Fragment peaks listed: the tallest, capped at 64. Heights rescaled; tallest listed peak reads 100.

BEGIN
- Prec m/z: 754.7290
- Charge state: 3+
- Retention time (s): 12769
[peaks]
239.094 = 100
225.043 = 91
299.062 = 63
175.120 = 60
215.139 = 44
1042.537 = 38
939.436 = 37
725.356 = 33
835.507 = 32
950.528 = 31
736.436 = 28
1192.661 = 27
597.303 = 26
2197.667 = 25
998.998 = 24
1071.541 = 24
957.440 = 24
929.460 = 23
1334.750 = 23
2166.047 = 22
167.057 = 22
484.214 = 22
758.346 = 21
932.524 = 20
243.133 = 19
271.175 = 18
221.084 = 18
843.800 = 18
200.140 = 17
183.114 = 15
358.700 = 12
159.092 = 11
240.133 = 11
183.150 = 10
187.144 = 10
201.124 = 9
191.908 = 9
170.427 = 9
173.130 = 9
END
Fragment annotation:
- 175.12: y1 +R
- 736.44: y6
- 835.51: y7 +V
- 950.53: y8 +D
- 1192.66: y10 +LE
- 484.21: b4
- 597.30: b5 +I
- 725.36: b6 +Q
- 957.44: b8 +MT
- 271.18: y2-NH3
- 932.52: y8-H2O
- 939.44: b8-H2O
Best hit: DRDPIQMTILEDVFSTIIR
Confidence in the match: near certain
Alternatives: none close
Molecular formula: C99H164N26O32S | Monoisotopic mass: 2261.1726 Da | Error: -3.3 ppm | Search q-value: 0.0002 | From protein: histidine--tRNA ligase (A0A3Q0KDC5) | Protein positions: 48-66 | Taxon: Schistosoma mansoni | Precursor neutral mass: 2261.165 Da | Order not fixed by the main ion series: D1-P4, M7-T8, L10-E11, F14-I18

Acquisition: Taxon: Schistosoma mansoni. Sample details: material: male head; time: adult, 45 days after mouse infection; sex: male. Protease for the digest: trypsin.